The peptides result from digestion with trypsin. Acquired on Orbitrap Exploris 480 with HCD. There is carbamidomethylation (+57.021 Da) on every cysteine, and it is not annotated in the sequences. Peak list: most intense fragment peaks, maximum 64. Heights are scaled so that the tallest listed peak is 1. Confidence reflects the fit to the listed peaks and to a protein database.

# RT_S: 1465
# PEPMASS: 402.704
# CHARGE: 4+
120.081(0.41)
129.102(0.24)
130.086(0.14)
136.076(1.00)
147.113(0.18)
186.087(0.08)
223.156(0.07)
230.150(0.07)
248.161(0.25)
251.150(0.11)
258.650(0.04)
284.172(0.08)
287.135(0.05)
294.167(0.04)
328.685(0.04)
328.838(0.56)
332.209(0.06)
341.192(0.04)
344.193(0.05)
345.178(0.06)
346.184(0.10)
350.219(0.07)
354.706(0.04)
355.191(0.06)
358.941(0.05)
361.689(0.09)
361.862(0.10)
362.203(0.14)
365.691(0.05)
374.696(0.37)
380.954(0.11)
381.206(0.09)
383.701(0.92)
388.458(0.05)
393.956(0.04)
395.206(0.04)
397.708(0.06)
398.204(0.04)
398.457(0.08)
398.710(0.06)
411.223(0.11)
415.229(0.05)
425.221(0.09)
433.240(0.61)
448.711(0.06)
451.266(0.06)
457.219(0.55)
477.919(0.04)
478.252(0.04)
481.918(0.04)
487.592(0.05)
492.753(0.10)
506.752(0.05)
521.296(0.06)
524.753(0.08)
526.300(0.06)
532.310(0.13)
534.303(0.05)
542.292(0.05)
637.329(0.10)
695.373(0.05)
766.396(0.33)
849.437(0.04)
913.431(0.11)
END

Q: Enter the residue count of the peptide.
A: It has 14 residues.

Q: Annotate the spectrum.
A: 147.113 -> y1; 248.161 -> y2; 362.203 -> y3; 433.240 -> y4; 532.310 -> y5; 695.373 -> y6; 294.167 -> b2; 521.296 -> b4; 355.191 -> b6^2; 766.396 -> b7; 383.701 -> b7^2; 913.431 -> b8; 457.219 -> b8^2; 129.102 -> y1-H2O; 130.086 -> y1-NH3; 230.150 -> y2-H2O; 344.193 -> y3-H2O; 345.178 -> y3-NH3; 415.229 -> y4-H2O; 346.184 -> b6-H2O^2; 374.696 -> b7-H2O^2; 849.437 -> b8-CH4SO; 448.711 -> b8-NH3^2; 398.204 -> parent-H2O^4; 186.087 -> int. AN; 287.135 -> int. ANT; 136.076 -> imm Y

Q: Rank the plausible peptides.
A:
1) HRLNSTGM(ox)YVANTK [0.99]

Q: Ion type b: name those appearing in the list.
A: b2, b4, b6, b7 and b8.